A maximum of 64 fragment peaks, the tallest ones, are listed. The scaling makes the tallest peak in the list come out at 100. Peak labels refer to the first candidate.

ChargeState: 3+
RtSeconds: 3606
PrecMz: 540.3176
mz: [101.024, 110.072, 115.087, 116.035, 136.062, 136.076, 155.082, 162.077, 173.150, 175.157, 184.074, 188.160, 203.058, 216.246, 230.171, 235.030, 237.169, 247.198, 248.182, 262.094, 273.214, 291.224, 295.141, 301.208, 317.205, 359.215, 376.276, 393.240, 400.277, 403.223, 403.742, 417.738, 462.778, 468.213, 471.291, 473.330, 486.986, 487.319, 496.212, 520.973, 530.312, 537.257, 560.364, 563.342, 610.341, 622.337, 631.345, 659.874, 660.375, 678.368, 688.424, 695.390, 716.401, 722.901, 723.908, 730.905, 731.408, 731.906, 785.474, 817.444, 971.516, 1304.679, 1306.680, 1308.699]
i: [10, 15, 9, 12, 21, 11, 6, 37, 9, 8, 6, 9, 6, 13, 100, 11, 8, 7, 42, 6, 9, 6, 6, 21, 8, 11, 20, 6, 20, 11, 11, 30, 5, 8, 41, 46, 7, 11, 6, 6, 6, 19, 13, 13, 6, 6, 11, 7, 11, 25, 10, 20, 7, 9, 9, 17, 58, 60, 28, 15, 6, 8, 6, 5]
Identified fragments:
| m/z | ion |
|---|---|
| 376.276 | y1 |
| 473.330 | y2 |
| 237.169 | y2++ |
| 560.364 | y3 |
| 688.424 | y5 |
| 785.474 | y6 |
| 393.240 | y6++ |
| 471.291 | y7++ |
| 610.341 | y9++ |
| 659.874 | y10++ |
| 301.208 | b1 |
| 400.277 | b2 |
| 563.342 | b3 |
| 678.368 | b4 |
| 417.738 | b5++ |
| 622.337 | b10++ |
| 462.778 | y7-NH3++ |
| 817.444 | b5-NH3 |
| 971.516 | b7-NH3 |
| 273.214 | a1 |
| 136.076 | imm Y |
| 230.171 | tag ion |
Putative peptide: (tmt)-AVYDRPGASPK(tmt)
How sure: almost certain, 99%
Lower-ranked matches: n/a
Theoretical neutral mass: 1617.9244 Da; Backbone bonds with an ion: 9 of 10; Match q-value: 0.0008; From protein: Nuclear pore complex protein Nup160 (NUP160, Q12769); Protein's organism: Homo sapiens; Neutral mass: 1617.931 Da; Residues whose order the peaks leave open: G7-A8

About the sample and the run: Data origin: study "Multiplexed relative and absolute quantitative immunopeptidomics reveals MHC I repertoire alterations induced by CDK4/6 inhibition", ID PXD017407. Organism of origin: Homo sapiens. The sample: strain: SK-MEL-28; material: cultured cells; extract: MHC class I immunoprecipitated peptides. Cleavage enzyme: trypsin. Instrument: Q Exactive HF, HCD.